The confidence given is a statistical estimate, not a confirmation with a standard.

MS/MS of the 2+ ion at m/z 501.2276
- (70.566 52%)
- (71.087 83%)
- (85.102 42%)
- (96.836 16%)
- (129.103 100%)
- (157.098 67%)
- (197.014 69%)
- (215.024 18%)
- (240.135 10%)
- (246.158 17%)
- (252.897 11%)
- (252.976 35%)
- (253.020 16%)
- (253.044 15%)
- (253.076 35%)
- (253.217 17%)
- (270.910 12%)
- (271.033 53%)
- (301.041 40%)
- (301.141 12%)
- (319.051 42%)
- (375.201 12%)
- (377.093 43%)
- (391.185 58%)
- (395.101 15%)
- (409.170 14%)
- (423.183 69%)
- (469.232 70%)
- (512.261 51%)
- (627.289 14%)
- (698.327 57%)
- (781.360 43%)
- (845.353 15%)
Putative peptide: GVM[Oxidation]ADHEAR
How sure: 0.99
Mods: oxidation on M3; Elemental formula: C39H64N14O15S; Calculated mass: 1000.4396 Da; Error: +1.0 ppm; Cleavages seen: 6 of 8; Order not shown by the fragments: G1-V2, A8-R9
Ion assignments: 129.103 a2+; 157.098 b2+; 240.135 b3-CH4SO+; 246.158 y2+; 375.201 y3+; 391.185 y7-CH4SO++; 423.183 y7++; 469.232 p-CH4SO++; 512.261 y4+; 627.289 y5+; 698.327 y6+; 781.360 y7-CH4SO+

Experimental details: For digestion, trypsin was used. Instrument of acquisition: Q Exactive.